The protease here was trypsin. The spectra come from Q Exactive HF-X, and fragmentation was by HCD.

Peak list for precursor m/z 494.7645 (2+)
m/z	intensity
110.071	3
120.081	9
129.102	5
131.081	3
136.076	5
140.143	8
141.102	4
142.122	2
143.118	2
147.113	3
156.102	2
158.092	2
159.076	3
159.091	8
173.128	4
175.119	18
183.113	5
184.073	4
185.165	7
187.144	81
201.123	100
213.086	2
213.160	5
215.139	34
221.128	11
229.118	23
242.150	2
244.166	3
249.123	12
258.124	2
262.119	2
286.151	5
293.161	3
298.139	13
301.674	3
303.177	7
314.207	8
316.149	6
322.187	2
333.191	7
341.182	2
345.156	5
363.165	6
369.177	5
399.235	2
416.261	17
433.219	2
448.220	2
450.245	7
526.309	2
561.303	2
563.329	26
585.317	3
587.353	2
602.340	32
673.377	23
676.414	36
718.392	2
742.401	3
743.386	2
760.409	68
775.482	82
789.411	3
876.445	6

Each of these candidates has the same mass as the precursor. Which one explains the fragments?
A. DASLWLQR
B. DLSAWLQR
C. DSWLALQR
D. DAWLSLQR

Answer: B (DLSAWLQR).

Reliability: 99%
Marked peaks:
131.081 int. SA-CO
158.092 y1-NH3
159.076 int. SA
159.091 imm. W
175.119 y1
201.123 a2
229.118 b2
242.150 int. LQ
258.124 int. AW
286.151 y2-NH3
293.161 y4-NH3++
298.139 b3-H2O
301.674 y4++
303.177 y2
316.149 b3
345.156 int. SAW
369.177 b4-H2O
399.235 y3-NH3
416.261 y3
585.317 y4-NH3
602.340 y4
673.377 y5
742.401 y6-H2O
743.386 y6-NH3
760.409 y6
Looks chimeric with: TIVLIQFR/2 at m/z 495.31, with b2 215.139, b3 314.207, y2 322.187, y3 450.245, y4 563.329, y5 676.414, y6 775.482